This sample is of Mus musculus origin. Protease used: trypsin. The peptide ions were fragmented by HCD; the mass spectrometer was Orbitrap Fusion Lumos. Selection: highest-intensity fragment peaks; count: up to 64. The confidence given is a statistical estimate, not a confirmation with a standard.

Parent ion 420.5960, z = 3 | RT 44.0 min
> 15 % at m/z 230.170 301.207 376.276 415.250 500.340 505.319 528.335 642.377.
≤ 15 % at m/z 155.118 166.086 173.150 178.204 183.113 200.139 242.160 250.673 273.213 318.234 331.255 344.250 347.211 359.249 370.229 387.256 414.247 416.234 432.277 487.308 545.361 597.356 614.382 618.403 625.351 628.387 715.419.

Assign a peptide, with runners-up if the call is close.
(+229.16)-ANINIEK(+229.16)
Confidence in the match: secure, 99%

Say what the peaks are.
230.170 [intact tag] | 273.213 [a1] | 301.207 [b1] | 359.249 [y1-NH3] | 376.276 [y1] | 387.256 [a2] | 415.250 [b2] | 487.308 [y2-H2O] | 500.340 [a3] | 505.319 [y2] | 528.335 [b3] | 614.382 [a4] | 618.403 [y3] | 625.351 [b4-NH3] | 642.377 [b4] | 715.419 [y4-NH3]

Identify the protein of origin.
Ras-related protein Rab-10 (Rab10, P61027), residues 155 to 161.